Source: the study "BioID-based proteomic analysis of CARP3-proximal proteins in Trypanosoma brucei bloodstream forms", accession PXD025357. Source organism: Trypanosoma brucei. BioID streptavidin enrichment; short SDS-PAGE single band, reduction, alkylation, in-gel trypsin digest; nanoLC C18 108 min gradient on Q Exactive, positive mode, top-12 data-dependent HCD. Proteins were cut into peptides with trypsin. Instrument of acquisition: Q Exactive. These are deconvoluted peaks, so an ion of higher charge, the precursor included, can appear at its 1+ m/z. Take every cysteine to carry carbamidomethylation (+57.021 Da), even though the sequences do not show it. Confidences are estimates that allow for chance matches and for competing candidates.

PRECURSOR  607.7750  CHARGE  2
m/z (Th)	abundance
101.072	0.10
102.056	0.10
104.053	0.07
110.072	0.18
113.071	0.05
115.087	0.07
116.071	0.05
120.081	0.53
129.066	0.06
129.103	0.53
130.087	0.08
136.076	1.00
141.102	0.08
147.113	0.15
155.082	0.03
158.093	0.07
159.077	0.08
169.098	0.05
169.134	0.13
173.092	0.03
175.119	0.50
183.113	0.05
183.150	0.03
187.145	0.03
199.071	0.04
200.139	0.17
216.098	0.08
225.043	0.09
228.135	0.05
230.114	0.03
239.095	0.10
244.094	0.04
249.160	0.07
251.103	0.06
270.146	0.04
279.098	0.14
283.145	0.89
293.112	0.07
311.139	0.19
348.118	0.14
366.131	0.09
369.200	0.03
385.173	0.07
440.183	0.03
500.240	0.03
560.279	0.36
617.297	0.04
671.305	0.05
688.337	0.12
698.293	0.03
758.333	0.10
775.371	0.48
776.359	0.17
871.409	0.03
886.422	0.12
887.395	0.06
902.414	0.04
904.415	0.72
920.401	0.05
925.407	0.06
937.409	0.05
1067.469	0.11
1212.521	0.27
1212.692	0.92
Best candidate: FYESQGNVDR [confident]
Modified residues: none; Cleavages seen: 7 of 9; Protein: Pantothenate kinase subunit, putative (Tb11.02.5190, Q384T6); Residues: 1334-1343; Taxon: Trypanosoma brucei
Annotation:
  101.072 immonium Q
  102.056 immonium E
  120.081 immonium F
  136.076 immonium Y
  158.093 y1-NH3
  175.119 y1
  216.098 internal SQ
  283.145 a2
  293.112 internal YE
  311.139 b2
  440.183 b3
  560.279 y5
  688.337 y6
  775.371 y7
  887.395 y8-NH3
  904.415 y8
  925.407 b8
  1067.469 y9